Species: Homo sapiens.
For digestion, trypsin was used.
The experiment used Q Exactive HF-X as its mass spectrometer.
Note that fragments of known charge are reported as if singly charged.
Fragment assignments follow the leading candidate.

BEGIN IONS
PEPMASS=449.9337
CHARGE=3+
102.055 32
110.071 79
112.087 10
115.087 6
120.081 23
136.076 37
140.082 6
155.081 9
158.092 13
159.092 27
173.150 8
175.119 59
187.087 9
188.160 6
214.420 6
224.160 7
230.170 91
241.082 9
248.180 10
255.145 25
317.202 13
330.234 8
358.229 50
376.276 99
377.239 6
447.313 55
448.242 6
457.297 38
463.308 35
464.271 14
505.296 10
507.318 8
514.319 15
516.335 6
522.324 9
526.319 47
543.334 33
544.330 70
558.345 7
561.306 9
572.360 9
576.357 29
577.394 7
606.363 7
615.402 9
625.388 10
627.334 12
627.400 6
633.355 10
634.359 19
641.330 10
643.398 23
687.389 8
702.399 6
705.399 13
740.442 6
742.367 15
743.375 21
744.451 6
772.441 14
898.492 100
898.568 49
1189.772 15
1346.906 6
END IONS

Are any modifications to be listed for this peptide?
Yes, the peptide has a TMT 6/10/11-plex tag on the N-terminus and a TMT 6/10/11-plex tag on K8.

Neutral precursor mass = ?
The m/z less the proton mass (1.00728), all multiplied by 3, is 1346.779 Da.

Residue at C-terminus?
K, that is, lysine.

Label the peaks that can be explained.
y1	376.276
y2	447.313
y2++	224.160
y3	576.357
y4	705.399
b1	358.229
b2	457.297
b3	544.330
b4	643.398
b5	772.441
y3-H2O	558.345
y4-H2O	687.389
b3-H2O	526.319
b4-H2O	625.388
a1	330.234
a3	516.335
a4	615.402
a5	744.451
Imm-E	102.055
whole tag	230.170

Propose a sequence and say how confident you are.
#1 (+229.16)-QVSVEEAK(+229.16) | almost certain, 99%

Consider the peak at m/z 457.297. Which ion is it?
m/z 457.297 corresponds to b2, i.e. the first 2 residues (QV), charge 1+.